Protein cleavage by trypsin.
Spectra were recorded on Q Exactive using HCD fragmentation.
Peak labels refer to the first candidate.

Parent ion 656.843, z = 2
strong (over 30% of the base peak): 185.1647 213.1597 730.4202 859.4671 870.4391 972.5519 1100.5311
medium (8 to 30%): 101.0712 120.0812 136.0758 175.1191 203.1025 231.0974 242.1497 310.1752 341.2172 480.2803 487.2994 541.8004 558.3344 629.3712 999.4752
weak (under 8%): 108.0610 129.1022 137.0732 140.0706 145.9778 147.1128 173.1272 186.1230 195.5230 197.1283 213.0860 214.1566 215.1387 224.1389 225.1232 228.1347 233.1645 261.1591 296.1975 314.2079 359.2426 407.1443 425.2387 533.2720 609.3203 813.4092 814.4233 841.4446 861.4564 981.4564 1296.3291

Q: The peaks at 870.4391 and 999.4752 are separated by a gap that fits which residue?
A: gap=129.0361; residue=glutamate (E); residue mass=129.0426

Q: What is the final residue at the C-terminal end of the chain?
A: K = lysine.

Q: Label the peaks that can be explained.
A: 147.1128 y1 | 310.1752 y2 | 480.2803 y4 | 609.3203 y5 | 813.4092 y7 | 870.4391 y8 | 999.4752 y9 | 1100.5311 y10 | 213.1597 b2 | 314.2079 b3 | 129.1022 y1-18 | 981.4564 y9-18 | 296.1975 b3-18 | 425.2387 b4-18 | 185.1647 a2 | 203.1025 TE-28 internal | 213.0860 TE-18 internal | 231.0974 TE internal | 120.0812 imm F | 136.0758 imm Y

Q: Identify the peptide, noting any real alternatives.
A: LVTEGGFEGIYK 99%
Further peaks fit a co-eluting peptide: VLQLETAAGAAIR, charge 2, m/z 656.88; its peaks: 175.1191 y1 | 341.2172 b3 | 359.2426 y3 | 487.2994 y5 | 558.3344 y6 | 629.3712 y7 | 730.4202 y8 | 859.4671 y9 | 972.5519 y10